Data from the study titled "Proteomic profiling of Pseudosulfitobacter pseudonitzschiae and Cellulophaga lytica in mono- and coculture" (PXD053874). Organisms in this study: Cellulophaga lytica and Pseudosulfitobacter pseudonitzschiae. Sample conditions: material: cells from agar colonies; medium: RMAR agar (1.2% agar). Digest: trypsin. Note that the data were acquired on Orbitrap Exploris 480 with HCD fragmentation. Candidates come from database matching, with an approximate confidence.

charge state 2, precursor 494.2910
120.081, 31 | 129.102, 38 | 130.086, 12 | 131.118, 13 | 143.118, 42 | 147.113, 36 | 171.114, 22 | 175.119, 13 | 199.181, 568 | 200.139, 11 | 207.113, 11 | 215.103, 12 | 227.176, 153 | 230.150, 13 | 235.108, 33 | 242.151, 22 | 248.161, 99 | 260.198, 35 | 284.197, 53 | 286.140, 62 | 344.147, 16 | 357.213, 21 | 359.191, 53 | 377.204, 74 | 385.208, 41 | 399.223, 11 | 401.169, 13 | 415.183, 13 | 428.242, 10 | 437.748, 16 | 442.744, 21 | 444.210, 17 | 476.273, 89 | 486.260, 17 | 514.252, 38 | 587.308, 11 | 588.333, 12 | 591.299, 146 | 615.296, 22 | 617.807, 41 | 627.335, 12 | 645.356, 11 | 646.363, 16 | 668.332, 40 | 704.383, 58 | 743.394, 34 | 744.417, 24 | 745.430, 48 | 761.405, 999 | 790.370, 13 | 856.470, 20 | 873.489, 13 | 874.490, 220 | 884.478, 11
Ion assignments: y1 = 147.113 | y2 = 248.161 | y3 = 377.204 | y4 = 476.273 | y5 = 591.299 | y6 = 704.383 | y7 = 761.405 | y8 = 874.490 | y8^2+ = 437.748 | b2 = 227.176 | b3 = 284.197 | y1-18 = 129.102 | y1-17 = 130.086 | y2-18 = 230.150 | y3-18 = 359.191 | y7-18 = 743.394 | a2 = 199.181 | int(LG-28) = 143.118 | int(LG) = 171.114 | int(DV) = 215.103 | int(GID) = 286.140 | int(DVE) = 344.147 | int(GIDV) = 385.208 | int(LGID) = 399.223
Match: LLGIDVETK (0.99)
Modifications: none
Elemental formula: C44H78N10O15
Theoretical neutral mass: 986.5648 Da
Mass error: +2.7 ppm
Protein match: Outer membrane lipoprotein carrier protein LolA (Celly_3035, F0RDB0)
Organism: Cellulophaga lytica
Observed mass: 986.567 Da